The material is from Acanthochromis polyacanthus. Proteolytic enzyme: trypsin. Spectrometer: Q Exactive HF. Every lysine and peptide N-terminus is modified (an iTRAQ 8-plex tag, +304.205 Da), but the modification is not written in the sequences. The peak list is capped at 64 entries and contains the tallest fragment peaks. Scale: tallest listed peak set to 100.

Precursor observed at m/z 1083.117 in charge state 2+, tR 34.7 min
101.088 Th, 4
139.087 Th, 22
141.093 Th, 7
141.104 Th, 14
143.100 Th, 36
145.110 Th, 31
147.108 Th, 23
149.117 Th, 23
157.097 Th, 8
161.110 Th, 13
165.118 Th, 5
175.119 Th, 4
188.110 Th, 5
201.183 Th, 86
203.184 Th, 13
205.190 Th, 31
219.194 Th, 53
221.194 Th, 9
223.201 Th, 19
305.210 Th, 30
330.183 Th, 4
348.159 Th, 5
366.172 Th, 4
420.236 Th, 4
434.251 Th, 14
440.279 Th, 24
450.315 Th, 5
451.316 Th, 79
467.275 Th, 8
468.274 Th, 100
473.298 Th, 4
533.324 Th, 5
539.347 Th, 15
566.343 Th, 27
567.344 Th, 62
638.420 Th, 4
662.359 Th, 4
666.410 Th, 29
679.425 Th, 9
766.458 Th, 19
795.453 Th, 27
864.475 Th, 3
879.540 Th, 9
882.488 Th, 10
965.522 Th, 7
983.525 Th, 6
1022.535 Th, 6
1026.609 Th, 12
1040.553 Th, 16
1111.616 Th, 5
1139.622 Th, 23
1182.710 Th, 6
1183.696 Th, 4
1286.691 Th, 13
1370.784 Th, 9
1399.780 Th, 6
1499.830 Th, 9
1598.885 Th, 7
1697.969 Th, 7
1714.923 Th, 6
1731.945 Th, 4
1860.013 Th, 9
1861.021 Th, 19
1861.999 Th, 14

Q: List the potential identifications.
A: YVVESTGVFLSIDK
Confidence: 0.99
Also possible: none

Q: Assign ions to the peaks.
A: 157.10 (int(GV)), 305.21 (tag ion), 440.28 (a1), 451.32 (y1), 468.27 (b1), 539.35 (a2), 566.34 (y2), 567.34 (b2), 638.42 (a3), 666.41 (b3), 679.43 (y3), 766.46 (y4), 795.45 (b4), 864.48 (b5-H2O), 879.54 (y5), 882.49 (b5), 965.52 (b6-H2O), 983.53 (b6), 1022.54 (b7-H2O), 1026.61 (y6), 1040.55 (b7), 1139.62 (b8), 1182.71 (y8), 1286.69 (b9), 1370.78 (y10), 1399.78 (b10), 1499.83 (y11), 1598.89 (y12), 1697.97 (y13), 1714.92 (b13)

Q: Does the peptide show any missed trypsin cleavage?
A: No, none.